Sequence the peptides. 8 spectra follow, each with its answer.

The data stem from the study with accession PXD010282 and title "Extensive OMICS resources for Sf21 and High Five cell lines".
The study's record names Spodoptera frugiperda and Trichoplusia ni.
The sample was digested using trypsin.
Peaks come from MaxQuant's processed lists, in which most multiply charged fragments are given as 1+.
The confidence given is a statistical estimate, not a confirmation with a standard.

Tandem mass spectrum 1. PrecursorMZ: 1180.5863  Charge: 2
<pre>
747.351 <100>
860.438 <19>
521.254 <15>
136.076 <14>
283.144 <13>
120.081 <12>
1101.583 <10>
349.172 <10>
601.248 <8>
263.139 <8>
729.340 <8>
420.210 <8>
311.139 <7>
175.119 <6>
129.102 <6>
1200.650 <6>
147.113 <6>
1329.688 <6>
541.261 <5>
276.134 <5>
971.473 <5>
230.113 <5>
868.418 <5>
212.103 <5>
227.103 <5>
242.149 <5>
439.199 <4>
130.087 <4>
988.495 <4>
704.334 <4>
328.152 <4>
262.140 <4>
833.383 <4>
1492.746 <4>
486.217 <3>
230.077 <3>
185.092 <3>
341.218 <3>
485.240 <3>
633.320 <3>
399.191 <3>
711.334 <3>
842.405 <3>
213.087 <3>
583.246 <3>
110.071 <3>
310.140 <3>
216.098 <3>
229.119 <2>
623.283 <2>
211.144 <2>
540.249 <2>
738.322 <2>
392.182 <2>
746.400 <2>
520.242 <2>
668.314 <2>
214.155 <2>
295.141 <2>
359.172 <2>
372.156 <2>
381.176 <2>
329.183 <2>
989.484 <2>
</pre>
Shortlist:
- YFQTTNLYEVLQIPETASDK, 99%
Cleavages seen: 15 of 19
Marked peaks: 147.113 is y1 +K; 262.140 is y2 +D; 349.172 is y3 +S; 420.210 is y4 +A; 521.254 is y5 +T; 747.351 is y7 +PE; 860.438 is y8 +I; 988.495 is y9 +Q; 1101.583 is y10 +L; 1200.650 is y11 +V; 1329.688 is y12 +E; 1492.746 is y13 +Y; 311.139 is b2 +YF; 439.199 is b3 +Q; 540.249 is b4 +T; 868.418 is b7 +TNL; 129.102 is y1-H2O; 130.087 is y1-NH3; 729.340 is y7-H2O; 971.473 is y9-NH3; 623.283 is b5-H2O; 283.144 is a2; 211.144 is internal IP; 212.103 is internal QT-H2O; 214.155 is internal LQ-CO; 216.098 is internal TN; 227.103 is internal PE; 229.119 is internal EV; 230.113 is internal QT; 242.149 is internal LQ; 276.134 is internal FQ; 310.140 is internal PET-H2O; 328.152 is internal PET; 329.183 is internal TNL; 341.218 is internal VLQ; 392.182 is internal YEV; 399.191 is internal PETA; 486.217 is internal PETAS; 520.242 is internal NLYE; 601.248 is internal PETASD; 120.081 is imm(F); 136.076 is imm(Y)

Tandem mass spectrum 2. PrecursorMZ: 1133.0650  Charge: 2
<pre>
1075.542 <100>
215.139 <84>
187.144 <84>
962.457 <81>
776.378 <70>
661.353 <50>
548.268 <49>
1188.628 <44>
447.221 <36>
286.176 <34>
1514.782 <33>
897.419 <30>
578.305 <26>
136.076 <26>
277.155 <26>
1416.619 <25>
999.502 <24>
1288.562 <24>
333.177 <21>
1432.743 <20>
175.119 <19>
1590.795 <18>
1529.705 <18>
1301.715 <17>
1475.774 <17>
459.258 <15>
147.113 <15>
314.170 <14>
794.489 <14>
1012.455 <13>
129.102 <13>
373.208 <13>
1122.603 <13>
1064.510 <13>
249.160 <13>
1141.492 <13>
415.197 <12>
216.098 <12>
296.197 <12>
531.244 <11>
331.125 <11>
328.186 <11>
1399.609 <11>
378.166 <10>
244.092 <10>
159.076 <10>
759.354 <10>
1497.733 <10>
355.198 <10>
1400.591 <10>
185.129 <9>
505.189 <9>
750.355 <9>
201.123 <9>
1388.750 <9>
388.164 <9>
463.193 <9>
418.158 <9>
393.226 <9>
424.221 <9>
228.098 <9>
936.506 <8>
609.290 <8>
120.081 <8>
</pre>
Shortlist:
- TLASSSQDSSLILWDLTNGEK, 99%
Cleavages seen: 16 of 20
Marked peaks: 147.113 is y1 +K; 333.177 is y3 +GE; 447.221 is y4 +N; 548.268 is y5 +T; 661.353 is y6 +L; 776.378 is y7 +D; 962.457 is y8 +W; 1075.542 is y9 +L; 1188.628 is y10 +I; 1301.715 is y11 +L; 1388.750 is y12 +S; 1475.774 is y13 +S; 1590.795 is y14 +D; 215.139 is b2 +TL; 286.176 is b3 +A; 373.208 is b4 +S; 129.102 is y1-H2O; 531.244 is y5-NH3; 759.354 is y7-NH3; 355.198 is b4-H2O; 187.144 is a2; 159.076 is internal AS; 185.129 is internal LA; 201.123 is internal SL; 216.098 is internal SQ; 244.092 is internal QD; 331.125 is internal SQD; 415.197 is internal LWD; 418.158 is internal SSQD

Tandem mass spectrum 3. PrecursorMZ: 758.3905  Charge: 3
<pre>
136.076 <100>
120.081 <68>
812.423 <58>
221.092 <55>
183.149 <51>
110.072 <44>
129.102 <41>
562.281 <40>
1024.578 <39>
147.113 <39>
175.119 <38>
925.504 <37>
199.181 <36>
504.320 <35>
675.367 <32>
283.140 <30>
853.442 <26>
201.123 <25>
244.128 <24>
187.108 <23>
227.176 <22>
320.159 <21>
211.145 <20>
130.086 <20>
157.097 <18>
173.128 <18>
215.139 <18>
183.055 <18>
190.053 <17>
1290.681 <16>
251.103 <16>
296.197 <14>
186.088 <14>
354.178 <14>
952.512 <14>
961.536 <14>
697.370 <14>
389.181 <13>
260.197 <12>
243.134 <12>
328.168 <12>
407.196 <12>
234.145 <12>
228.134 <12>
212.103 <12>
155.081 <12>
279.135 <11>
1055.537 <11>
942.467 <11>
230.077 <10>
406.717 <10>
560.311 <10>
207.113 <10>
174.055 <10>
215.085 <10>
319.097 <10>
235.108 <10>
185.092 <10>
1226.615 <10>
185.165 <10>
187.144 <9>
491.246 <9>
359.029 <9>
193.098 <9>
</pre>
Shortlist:
- YGVSPGQAFDNIVIHIAEQSK, 99%
Cleavages seen: 11 of 20
Marked peaks: 147.113 is y1 +K; 234.145 is y2 +S; 491.246 is y4 +EQ; 562.281 is y5 +A; 675.367 is y6 +I; 812.423 is y7 +H; 406.717 is y7++; 925.504 is y8 +I; 1024.578 is y9 +V; 221.092 is b2 +YG; 320.159 is b3 +V; 407.196 is b4 +S; 129.102 is y1-H2O; 130.086 is y1-NH3; 389.181 is b4-H2O; 193.098 is a2; 155.081 is internal PG; 157.097 is internal GV; 185.092 is internal SP; 186.088 is internal GQ; 187.108 is internal VS; 228.134 is internal NI; 230.077 is internal DN; 244.128 is internal GVS; 283.140 is internal PGQ; 354.178 is internal PGQA; 110.072 is imm(H); 120.081 is imm(F); 136.076 is imm(Y)

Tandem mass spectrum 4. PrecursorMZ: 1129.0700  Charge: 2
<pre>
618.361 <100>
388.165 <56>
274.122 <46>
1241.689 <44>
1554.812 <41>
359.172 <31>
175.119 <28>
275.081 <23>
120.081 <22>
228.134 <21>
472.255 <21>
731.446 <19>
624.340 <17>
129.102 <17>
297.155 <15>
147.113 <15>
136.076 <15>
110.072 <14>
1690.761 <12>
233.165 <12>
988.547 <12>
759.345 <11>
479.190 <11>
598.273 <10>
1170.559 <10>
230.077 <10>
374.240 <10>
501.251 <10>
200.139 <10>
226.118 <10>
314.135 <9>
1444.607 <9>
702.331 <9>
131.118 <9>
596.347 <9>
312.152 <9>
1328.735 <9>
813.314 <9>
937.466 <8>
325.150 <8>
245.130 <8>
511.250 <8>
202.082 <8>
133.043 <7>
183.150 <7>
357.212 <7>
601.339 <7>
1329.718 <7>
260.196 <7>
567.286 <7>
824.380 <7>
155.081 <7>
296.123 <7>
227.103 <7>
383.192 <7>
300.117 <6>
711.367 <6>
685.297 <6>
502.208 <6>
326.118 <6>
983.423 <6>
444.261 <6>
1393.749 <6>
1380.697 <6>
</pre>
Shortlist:
- IC[Carbamidomethyl]NLNSPESPGVEQLPFNLK isolated at M+1, 90%
Cleavages seen: 11 of 19
Marked peaks: 147.113 is y1 +K; 260.196 is y2 +L; 374.240 is y3 +N; 618.361 is y5 +PF; 731.446 is y6 +L; 988.547 is y8 +EQ; 1241.689 is y11 +PGV; 1554.812 is y14 +PES; 274.122 is b2 +IC[Carbamidomethyl]; 388.165 is b3 +N; 501.251 is b4 +L; 702.331 is b6 +NS; 129.102 is y1-H2O; 357.212 is y3-NH3; 601.339 is y5-NH3; 685.297 is b6-NH3; 155.081 is internal PG; 200.139 is internal NL-CO; 202.082 is internal NS; 227.103 is internal PE; 228.134 is internal NL; 245.130 is internal PF; 275.081 is internal C[Carbamidomethyl]N; 296.123 is internal SPE-H2O; 314.135 is internal SPE; 359.172 is internal PFN; 383.192 is internal PGVE; 472.255 is internal LPFN; 502.208 is internal C[Carbamidomethyl]NLN; 511.250 is internal PGVEQ; 624.340 is internal PGVEQL; 120.081 is imm(F); 133.043 is imm(C(cam))

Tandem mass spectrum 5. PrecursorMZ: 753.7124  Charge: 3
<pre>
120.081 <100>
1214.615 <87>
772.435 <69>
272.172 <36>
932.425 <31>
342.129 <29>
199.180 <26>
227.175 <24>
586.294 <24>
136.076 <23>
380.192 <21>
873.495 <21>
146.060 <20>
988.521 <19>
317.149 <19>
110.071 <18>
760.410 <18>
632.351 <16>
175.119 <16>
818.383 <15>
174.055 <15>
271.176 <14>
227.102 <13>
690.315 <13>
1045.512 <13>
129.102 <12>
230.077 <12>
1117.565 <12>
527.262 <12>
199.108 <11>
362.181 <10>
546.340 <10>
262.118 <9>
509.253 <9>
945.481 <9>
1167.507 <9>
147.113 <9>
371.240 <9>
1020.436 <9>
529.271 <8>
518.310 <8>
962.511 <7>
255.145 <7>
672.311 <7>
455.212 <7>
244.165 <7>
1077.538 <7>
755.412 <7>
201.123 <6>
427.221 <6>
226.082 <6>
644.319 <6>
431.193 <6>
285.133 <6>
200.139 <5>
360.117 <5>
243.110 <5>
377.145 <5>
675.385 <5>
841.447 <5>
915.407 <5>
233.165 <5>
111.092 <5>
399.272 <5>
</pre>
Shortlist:
- ELHFYQNIPEDIQNFVPR, 99%
Cleavages seen: 14 of 17
Marked peaks: 175.119 is y1 +R; 272.172 is y2 +P; 371.240 is y3 +V; 518.310 is y4 +F; 632.351 is y5 +N; 760.410 is y6 +Q; 873.495 is y7 +I; 988.521 is y8 +D; 1117.565 is y9 +E; 1214.615 is y10 +P; 380.192 is b3 +ELH; 527.262 is b4 +F; 818.383 is b6 +YQ; 932.425 is b7 +N; 1045.512 is b8 +I; 255.145 is y2-NH3; 362.181 is b3-H2O; 509.253 is b4-H2O; 672.311 is b5-H2O; 915.407 is b7-NH3; 199.108 is internal PE-CO; 227.102 is internal PE; 243.110 is internal QN; 262.118 is internal NF; 285.133 is internal HF; 342.129 is internal PED; 455.212 is internal IPED; 110.071 is imm(H); 120.081 is imm(F); 136.076 is imm(Y)

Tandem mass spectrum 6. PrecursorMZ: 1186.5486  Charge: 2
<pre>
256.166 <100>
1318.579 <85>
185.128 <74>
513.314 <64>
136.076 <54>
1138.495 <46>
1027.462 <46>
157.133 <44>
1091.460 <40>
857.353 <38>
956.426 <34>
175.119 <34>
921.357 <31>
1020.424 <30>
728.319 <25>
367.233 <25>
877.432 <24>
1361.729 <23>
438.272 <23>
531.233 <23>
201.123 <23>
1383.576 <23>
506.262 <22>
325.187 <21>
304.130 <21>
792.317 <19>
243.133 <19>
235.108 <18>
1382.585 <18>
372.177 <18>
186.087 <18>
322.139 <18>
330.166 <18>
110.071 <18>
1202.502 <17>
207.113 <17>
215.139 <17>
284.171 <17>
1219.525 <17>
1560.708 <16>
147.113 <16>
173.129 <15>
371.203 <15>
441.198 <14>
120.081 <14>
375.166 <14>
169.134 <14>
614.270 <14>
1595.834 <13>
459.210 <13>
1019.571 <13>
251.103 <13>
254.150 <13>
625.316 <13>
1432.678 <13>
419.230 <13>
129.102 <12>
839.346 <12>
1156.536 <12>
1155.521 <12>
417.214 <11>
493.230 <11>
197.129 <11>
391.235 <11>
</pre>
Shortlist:
- AIAYSLEELYQAVENM[Oxidation]C[Carbamidomethyl]SHK, 99%
Cleavages seen: 15 of 19
Marked peaks: 147.113 is y1 +K; 284.171 is y2 +H; 371.203 is y3 +S; 531.233 is y4 +C[Carbamidomethyl]; 792.317 is y6 +NM[Oxidation]; 921.357 is y7 +E; 1020.424 is y8 +V; 1091.460 is y9 +A; 1219.525 is y10 +Q; 1382.585 is y11 +Y; 185.128 is b2 +AI; 256.166 is b3 +A; 419.230 is b4 +Y; 506.262 is b5 +S; 877.432 is b8 +LEE; 129.102 is y1-H2O; 614.270 is y5-CH4SO; 728.319 is y6-CH4SO; 857.353 is y7-CH4SO; 956.426 is y8-CH4SO; 1027.462 is y9-CH4SO; 1155.521 is y10-CH4SO; 1202.502 is y10-NH3; 1318.579 is y11-CH4SO; 1560.708 is y13-CH4SO; 157.133 is a2; 391.235 is a4; 304.130 is internal AYS-H2O; 322.139 is internal AYS; 330.166 is internal SLE; 372.177 is internal LEE; 459.210 is internal SLEE; 493.230 is internal YSLE; 110.071 is imm(H); 136.076 is imm(Y)

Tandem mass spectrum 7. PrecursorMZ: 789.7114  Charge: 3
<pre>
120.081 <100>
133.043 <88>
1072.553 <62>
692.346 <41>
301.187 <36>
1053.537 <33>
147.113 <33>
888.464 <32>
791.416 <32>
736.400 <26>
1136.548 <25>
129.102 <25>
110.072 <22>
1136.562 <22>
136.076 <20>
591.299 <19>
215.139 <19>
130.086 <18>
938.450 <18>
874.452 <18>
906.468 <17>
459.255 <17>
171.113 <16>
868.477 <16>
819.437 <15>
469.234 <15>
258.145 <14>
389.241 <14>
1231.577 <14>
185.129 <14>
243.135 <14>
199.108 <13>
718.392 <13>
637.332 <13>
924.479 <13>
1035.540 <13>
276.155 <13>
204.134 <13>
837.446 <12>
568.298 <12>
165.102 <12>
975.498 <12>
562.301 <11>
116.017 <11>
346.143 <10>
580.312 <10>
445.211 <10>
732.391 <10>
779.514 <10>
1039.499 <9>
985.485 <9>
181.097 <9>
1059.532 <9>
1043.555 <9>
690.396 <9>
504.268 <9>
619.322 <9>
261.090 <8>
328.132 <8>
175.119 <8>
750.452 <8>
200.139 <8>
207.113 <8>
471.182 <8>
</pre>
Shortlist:
- ELLSHGVTSFC[Carbamidomethyl]PTM[Oxidation]VTSDLEK, 99%
Cleavages seen: 16 of 20
Marked peaks: 147.113 is y1 +K; 276.155 is y2 +E; 389.241 is y3 +L; 504.268 is y4 +D; 591.299 is y5 +S; 692.346 is y6 +T; 791.416 is y7 +V; 938.450 is y8 +M[Oxidation]; 1039.499 is y9 +T; 1136.548 is y10 +P; 243.135 is b2 +EL; 580.312 is b5 +LSH; 637.332 is b6 +G; 736.400 is b7 +V; 837.446 is b8 +T; 924.479 is b9 +S; 1231.577 is b11 +FC[Carbamidomethyl]; 129.102 is y1-H2O; 130.086 is y1-NH3; 258.145 is y2-H2O; 874.452 is y8-CH4SO; 975.498 is y9-CH4SO; 1072.553 is y10-CH4SO; 562.301 is b5-H2O; 619.322 is b6-H2O; 718.392 is b7-H2O; 819.437 is b8-H2O; 906.468 is b9-H2O; 1053.537 is b10-H2O; 215.139 is a2; 171.113 is internal PT-CO; 181.097 is internal PT-H2O; 199.108 is internal PT; 328.132 is internal PTM[Oxidation]-H2O; 346.143 is internal PTM[Oxidation]; 445.211 is internal PTM[Oxidation]V; 110.072 is imm(H); 120.081 is imm(F); 133.043 is imm(C(cam))

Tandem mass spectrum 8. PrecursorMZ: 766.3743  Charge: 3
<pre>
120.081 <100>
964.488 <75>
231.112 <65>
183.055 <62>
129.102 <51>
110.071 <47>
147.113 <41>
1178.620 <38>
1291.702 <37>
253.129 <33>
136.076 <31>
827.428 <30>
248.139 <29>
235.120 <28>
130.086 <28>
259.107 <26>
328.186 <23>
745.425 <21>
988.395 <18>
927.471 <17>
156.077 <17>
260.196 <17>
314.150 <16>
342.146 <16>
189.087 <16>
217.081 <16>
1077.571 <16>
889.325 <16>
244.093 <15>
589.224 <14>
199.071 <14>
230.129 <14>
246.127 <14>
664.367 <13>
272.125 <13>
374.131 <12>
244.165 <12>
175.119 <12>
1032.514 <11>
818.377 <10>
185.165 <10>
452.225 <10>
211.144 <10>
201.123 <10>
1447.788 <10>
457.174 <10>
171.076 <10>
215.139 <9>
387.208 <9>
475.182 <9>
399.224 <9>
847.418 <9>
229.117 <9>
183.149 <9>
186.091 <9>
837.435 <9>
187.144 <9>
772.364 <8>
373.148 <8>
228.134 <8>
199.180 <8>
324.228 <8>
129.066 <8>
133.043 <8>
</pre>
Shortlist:
- QFDTDQDGVITIHYEQFLK, 99%
Cleavages seen: 9 of 18
Marked peaks: 147.113 is y1 +K; 260.196 is y2 +L; 664.367 is y5 +EQF; 827.428 is y6 +Y; 964.488 is y7 +H; 1077.571 is y8 +I; 1178.620 is y9 +T; 1291.702 is y10 +I; 1447.788 is y12 +GV; 129.102 is y1-H2O; 130.086 is y1-NH3; 837.435 is y14-NH3++; 259.107 is b2-NH3; 373.148 is b3-H2O; 374.131 is b3-NH3; 475.182 is b4-NH3; 589.224 is b5-H2O; 889.325 is b8-H2O; 988.395 is b9-H2O; 248.139 is a2; 187.144 is internal IT-CO; 189.087 is internal DT-CO; 199.071 is internal DT-H2O; 215.139 is internal IT; 217.081 is internal DT; 244.093 is internal DQ; 272.125 is internal DGV; 110.071 is imm(H); 120.081 is imm(F); 136.076 is imm(Y)